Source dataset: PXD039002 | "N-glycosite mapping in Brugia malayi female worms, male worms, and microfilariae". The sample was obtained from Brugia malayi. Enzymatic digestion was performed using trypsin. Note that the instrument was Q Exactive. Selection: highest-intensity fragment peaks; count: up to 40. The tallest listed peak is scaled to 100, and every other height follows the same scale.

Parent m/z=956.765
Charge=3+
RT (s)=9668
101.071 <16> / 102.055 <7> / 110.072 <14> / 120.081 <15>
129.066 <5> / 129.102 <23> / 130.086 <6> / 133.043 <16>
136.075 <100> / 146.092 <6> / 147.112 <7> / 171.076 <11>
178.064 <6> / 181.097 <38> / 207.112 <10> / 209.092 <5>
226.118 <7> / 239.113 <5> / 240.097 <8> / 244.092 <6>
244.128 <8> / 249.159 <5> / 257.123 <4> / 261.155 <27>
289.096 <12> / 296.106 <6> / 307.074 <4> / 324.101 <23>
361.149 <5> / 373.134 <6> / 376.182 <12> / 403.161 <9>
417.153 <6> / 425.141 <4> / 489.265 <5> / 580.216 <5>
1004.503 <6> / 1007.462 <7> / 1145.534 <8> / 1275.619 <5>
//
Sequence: YC(cam)QQYINEEIDHGDVLEC(cam)LLDNK
Estimated probability: 90%
Mods: carbamidomethylation on C2 and carbamidomethylation on C18; Chemical formula: C122H186N32O44S2; Monoisotopic mass: 2867.2742 Da; Backbone bonds with an ion: 8 of 22; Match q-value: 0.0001; Protein's organism: Brugia malayi; Observed mass: 2867.273 Da; Residues the ladder does not order: Y1-C2, Y5-H12, G13-V15, L16-L19
Annotation: 147.112 [y1 +K], 261.155 [y2 +N], 376.182 [y3 +D], 489.265 [y4 +L], 1004.503 [y8], 1275.619 [y11 +GDV], 324.101 [b2 +YC(cam)], 580.216 [b4 +QQ], 129.102 [y1-18], 130.086 [y1-17], 244.128 [y2-17], 296.106 [a2], 244.092 [int NE], 257.123 [int QQ], 289.096 [int C(cam)Q], 373.134 [int NEE], 403.161 [int LEC(cam)], 417.153 [int C(cam)QQ], 425.141 [int DHGD], 101.071 [immonium Q], 102.055 [immonium E], 110.072 [immonium H], 133.043 [immonium C(cam)], 136.075 [immonium Y]